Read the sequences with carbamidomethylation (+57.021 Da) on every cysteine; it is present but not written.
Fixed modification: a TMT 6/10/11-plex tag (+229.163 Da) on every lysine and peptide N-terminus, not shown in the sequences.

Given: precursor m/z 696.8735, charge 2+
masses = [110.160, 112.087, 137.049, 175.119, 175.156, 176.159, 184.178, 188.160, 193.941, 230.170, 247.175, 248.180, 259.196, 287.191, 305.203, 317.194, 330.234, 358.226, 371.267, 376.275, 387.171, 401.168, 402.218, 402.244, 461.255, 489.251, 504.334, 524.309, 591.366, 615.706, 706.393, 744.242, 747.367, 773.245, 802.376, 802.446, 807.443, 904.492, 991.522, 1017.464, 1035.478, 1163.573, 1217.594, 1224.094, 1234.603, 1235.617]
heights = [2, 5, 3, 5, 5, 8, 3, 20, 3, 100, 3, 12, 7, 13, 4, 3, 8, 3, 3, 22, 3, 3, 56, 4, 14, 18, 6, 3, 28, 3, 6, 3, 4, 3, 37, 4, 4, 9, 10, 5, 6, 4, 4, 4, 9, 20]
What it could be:
- GDSPTDSQK, 99%
Modified residues: only the fixed ones
Chemical formula: C52[13C]8H99N13[15N]2O22
Mass error: +1.9 ppm
Explained intensity: 68%
Cleavages seen: 8 of 8
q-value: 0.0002
Precursor neutral mass: 1391.732 Da
Order not shown by the fragments: none
Annotated peaks: 230.170 is cleaved tag | 402.218 is b2 | 802.376 is b6 | 591.366 is y3 | 376.275 is y1 | 489.251 is b3 | 461.255 is a3 | 287.191 is b1 | 991.522 is y7 | 904.492 is y6 | 259.196 is a1 | 504.334 is y2 | 706.393 is y4 | 1017.464 is b8 | 807.443 is y5 | 401.168 is int. DSPT

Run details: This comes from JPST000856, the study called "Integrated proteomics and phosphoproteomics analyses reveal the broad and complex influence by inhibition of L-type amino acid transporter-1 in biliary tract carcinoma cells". The sample is from Homo sapiens. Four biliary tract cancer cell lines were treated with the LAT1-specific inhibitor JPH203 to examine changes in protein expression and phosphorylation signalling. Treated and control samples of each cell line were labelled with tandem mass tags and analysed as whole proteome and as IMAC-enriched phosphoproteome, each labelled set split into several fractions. Experimental condition: strain: KKU-213; material: biliary tract cancer cells; extract: whole proteome. The peptides come from proteins digested with trypsin. MS/MS acquired on Q Exactive.